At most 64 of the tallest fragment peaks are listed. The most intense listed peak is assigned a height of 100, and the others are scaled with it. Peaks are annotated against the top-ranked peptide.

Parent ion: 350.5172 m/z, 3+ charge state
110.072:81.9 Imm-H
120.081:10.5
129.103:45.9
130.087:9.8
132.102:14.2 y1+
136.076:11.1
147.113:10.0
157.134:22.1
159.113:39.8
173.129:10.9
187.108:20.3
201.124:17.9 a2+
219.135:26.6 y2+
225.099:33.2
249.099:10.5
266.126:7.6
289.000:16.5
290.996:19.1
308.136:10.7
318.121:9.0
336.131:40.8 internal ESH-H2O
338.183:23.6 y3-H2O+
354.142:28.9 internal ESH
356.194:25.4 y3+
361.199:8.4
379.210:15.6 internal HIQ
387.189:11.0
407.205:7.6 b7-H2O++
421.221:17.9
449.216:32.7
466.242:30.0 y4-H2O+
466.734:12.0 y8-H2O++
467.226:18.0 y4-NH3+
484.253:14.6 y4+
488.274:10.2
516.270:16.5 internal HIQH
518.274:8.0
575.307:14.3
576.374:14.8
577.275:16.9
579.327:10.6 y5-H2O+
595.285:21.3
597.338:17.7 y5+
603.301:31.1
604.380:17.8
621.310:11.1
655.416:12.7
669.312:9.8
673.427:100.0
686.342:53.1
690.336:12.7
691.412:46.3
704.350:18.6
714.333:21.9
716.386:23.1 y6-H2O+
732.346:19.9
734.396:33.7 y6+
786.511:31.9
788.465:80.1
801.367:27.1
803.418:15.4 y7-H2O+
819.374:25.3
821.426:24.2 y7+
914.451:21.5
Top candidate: VESHIQHSL, probability 99%
Mods: none | Error: -0.4 ppm | Source protein: Zinc finger SWIM domain-containing protein 1 (ZSWIM1, Q9BR11) | Neutral mass: 1048.530 Da

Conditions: Source organism: Homo sapiens. Recorded for this sample: strain: ECN90 beta-cell line; material: pancreatic beta cells; treatment: interferon-alpha; fraction: even HPLC fractions pool. Note that the peptides were measured with no protease digestion. Measured on Q Exactive HF.